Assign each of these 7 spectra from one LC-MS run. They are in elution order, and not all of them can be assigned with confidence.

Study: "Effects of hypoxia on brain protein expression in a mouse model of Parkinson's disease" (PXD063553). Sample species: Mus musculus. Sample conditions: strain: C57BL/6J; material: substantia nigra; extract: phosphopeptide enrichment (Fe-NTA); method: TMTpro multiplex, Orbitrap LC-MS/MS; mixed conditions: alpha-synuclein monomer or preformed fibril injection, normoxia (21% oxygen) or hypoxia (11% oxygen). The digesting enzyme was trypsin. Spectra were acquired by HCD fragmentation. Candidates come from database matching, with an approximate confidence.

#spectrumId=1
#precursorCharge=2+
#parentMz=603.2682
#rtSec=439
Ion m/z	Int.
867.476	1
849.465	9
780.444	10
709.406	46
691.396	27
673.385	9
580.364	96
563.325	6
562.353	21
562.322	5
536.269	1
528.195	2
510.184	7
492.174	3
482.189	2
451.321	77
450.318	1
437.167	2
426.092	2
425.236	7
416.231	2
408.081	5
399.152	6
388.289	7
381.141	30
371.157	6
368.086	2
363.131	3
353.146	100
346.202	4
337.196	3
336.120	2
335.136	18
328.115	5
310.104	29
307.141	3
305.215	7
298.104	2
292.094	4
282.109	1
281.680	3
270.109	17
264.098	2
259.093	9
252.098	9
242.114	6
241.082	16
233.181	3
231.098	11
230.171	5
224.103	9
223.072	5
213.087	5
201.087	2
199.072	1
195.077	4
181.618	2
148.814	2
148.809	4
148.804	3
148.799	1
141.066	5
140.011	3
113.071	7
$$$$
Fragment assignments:
231.098  a2
241.082  b2-H2O
259.093  b2
305.215  cleaved tag
368.086  internal ES(ph)A
425.236  y5-H3PO4(2+)
451.321  y1
528.195  b5-H3PO4
562.353  y2-H2O
563.325  y2-NH3
580.364  y2
849.465  y5-H3PO4
Peptide matches:
1) (ac)-ESES(ph)AEK(tmtpro) - more likely than not

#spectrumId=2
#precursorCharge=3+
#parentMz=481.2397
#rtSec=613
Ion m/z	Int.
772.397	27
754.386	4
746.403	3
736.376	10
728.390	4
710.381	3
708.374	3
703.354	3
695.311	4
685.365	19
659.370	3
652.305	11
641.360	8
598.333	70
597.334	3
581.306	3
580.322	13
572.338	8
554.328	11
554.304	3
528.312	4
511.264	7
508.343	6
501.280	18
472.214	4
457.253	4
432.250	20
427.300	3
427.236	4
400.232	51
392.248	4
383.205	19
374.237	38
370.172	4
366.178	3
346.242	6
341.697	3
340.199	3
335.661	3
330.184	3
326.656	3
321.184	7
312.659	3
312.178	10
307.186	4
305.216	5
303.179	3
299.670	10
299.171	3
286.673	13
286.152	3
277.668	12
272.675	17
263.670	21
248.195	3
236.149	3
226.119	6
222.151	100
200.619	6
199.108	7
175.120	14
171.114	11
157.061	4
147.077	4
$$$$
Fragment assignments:
171.114  internal PT-CO
175.120  y1
199.108  internal PT
200.619  y3(2+)
226.119  internal PQ
286.152  y2-NH3
299.670  y5(2+)
303.179  y2
305.216  cleaved tag
383.205  y3-NH3
400.232  y3
472.214  b1
501.280  y4
572.338  b3-H3PO4
580.322  y5-H2O
581.306  y5-NH3
598.333  y5
652.305  b3-H2O
659.370  b4-H3PO4
685.365  y6
746.403  b5-H3PO4
754.386  y7-H2O
772.397  y7
Peptide matches:
1) (tmtpro)-S(ph)PTSSPTPQR - almost certain

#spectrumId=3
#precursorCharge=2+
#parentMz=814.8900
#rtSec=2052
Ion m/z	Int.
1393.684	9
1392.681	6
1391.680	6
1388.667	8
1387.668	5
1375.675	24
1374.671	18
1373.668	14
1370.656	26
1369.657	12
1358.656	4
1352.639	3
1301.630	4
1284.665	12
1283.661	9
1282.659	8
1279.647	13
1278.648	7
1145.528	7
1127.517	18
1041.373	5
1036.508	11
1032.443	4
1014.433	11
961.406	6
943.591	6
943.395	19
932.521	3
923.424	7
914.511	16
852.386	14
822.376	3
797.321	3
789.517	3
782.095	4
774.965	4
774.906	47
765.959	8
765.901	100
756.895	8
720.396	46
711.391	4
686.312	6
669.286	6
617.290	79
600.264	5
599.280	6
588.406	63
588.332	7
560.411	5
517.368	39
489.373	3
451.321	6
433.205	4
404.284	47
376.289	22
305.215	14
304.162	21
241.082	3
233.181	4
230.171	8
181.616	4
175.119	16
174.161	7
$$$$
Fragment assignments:
175.119  y1
304.162  y2
305.215  cleaved tag
376.289  a1
404.284  b1
433.205  y3
489.373  a2
517.368  b2
560.411  a3
588.406  b3
599.280  y5-H2O
600.264  y5-NH3
617.290  y5
686.312  y6-H3PO4
765.901  precursor-H3PO4(2+)
914.511  b6-H3PO4
943.395  y8-H3PO4
1014.433  y9-H3PO4
1041.373  y8
1127.517  y10-H3PO4
Peptide matches:
1) (tmtpro)-VLAPC(cam)S(ph)PSEER - almost certain

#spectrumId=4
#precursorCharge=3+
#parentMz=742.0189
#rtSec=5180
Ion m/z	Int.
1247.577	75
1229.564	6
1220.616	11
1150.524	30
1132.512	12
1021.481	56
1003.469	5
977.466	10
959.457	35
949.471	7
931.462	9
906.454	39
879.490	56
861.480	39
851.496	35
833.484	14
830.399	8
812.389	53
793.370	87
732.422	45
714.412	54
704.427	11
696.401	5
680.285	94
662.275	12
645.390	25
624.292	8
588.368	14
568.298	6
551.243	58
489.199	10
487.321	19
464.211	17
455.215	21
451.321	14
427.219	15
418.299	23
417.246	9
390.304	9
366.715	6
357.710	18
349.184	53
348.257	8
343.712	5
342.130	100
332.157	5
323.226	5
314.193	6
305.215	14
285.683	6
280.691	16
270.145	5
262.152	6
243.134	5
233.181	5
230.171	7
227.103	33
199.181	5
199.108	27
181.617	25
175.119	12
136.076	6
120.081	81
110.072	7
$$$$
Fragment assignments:
120.081  F immonium
175.119  y1
199.108  internal PE-CO
227.103  internal PE
243.134  internal LE
262.152  y2
305.215  cleaved tag
332.157  y3-NH3
342.130  internal PED
349.184  y3
390.304  a1
418.299  b1
455.215  internal PEDL
464.211  y4
487.321  b2-H3PO4
489.199  internal FPED
551.243  y5
568.298  internal PEDLL
588.368  b3-H3PO4
624.292  y11(2+)
645.390  b4-H3PO4
662.275  y6-H2O
680.285  y6
732.422  b5-H3PO4
793.370  y7
812.389  b5-H2O
830.399  b5
879.490  b6-H3PO4
906.454  y8
949.471  a6
959.457  b6-H2O
977.466  b6
1003.469  y9-H2O
1021.481  y9
1132.512  y10-H2O
1150.524  y10
1220.616  b9-H3PO4
1229.564  y11-H2O
1247.577  y11
Peptide matches:
1) (tmtpro)-LS(ph)TGSFPEDLLESDSSR - highly likely
2) (tmtpro)-LST(ph)GSFPEDLLESDSSR - less likely
Same sequence; the site is what is uncertain.

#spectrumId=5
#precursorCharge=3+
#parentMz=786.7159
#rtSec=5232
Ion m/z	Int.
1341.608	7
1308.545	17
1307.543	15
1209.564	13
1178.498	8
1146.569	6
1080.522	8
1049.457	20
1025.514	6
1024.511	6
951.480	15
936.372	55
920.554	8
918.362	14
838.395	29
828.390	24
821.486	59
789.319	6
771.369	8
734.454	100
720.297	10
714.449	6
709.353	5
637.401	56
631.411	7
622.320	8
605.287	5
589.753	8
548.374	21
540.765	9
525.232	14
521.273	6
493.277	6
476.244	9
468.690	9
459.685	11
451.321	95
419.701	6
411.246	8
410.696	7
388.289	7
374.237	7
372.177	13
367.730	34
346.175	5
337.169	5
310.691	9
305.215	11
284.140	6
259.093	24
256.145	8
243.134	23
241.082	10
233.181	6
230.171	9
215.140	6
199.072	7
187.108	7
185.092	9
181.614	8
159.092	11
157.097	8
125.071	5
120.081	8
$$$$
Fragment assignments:
157.097  internal SP-CO
159.092  W immonium
185.092  internal SP
187.108  internal VS
215.140  internal EL-CO
241.082  internal EE-H2O
243.134  internal EL
256.145  internal PW-CO
259.093  internal EE
284.140  internal PW
305.215  cleaved tag
310.691  y2-NH3(2+)
367.730  y3(2+)
372.177  internal ELE
411.246  y4(2+)
451.321  y1
521.273  b2-H3PO4
622.320  b3-H3PO4
637.401  y2
709.353  b4-H3PO4
720.297  b3
734.454  y3
789.319  b4-H2O
821.486  y4
838.395  b5-H3PO4
918.362  b5-H2O
920.554  y5
936.372  b5
951.480  b6-H3PO4
1049.457  b6
1080.522  b7-H3PO4
1178.498  b7
1209.564  b8-H3PO4
1307.543  b8
1308.545  b8 iso1
Peptide matches:
1) (tmtpro)-S(ph)M(ox)TSELEEMVSPWK(tmtpro) - highly likely

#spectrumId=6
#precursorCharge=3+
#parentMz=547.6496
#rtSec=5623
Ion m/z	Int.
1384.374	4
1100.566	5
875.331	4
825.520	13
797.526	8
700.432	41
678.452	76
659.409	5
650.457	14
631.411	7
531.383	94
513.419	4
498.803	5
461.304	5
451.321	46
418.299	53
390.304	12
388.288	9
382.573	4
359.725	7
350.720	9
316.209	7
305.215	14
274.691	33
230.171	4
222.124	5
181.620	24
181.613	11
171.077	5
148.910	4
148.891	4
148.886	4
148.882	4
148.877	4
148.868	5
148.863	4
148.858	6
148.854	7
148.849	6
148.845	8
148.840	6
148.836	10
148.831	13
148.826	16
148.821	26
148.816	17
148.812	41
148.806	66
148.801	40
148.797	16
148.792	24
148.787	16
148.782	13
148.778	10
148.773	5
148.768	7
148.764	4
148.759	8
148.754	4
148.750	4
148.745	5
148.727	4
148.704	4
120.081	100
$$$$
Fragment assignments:
120.081  F immonium
274.691  y2(2+)
305.215  cleaved tag
316.209  y3-H3PO4(2+)
359.725  y4-H3PO4(2+)
390.304  a1
418.299  b1
451.321  y1
531.383  b2
631.411  y3-H3PO4
650.457  a3
678.452  b3
797.526  a4
825.520  b4
Peptide matches:
1) (tmtpro)-ILFFST(ph)PK(tmtpro) - highly likely

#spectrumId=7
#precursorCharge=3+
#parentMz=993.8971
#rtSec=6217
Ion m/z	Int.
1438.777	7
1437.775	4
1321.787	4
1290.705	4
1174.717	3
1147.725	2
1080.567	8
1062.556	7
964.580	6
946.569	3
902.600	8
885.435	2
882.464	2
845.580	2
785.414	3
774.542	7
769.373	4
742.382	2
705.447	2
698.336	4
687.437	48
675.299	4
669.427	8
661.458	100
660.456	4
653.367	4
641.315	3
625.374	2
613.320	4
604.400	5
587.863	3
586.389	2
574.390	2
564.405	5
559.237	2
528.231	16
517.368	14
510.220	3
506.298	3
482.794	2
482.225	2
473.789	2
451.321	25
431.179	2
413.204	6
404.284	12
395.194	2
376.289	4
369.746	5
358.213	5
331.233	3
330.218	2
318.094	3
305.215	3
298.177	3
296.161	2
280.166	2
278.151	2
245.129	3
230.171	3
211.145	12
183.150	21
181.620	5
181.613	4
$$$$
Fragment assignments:
183.150  internal PI-CO
211.145  internal PI
245.129  internal FP
278.151  internal PPT-H2O
280.166  internal PIS-H2O
296.161  internal PPT
298.177  internal PIS
305.215  cleaved tag
318.094  internal SDD
331.233  y3(2+)
358.213  internal PIF
376.289  a1
404.284  b1
413.204  internal PISD
431.179  internal ISDD
451.321  y1
506.298  internal PPTPI
517.368  b2
528.231  internal PISDD
564.405  y2
586.389  b3-H2O
604.400  b3
641.315  internal PISDDI
653.367  internal PPTPIF
661.458  y3
687.437  b4-H3PO4
774.542  y4
785.414  b4
845.580  y5
882.464  b5
902.600  y6
1062.556  b7-H2O
1080.567  b7
1290.705  b9
1437.775  b10
1438.777  b10 iso1
Peptide matches:
1) (tmtpro)-VIST(ph)PPTPIFPISDDIGAIPIK(tmtpro) - highly likely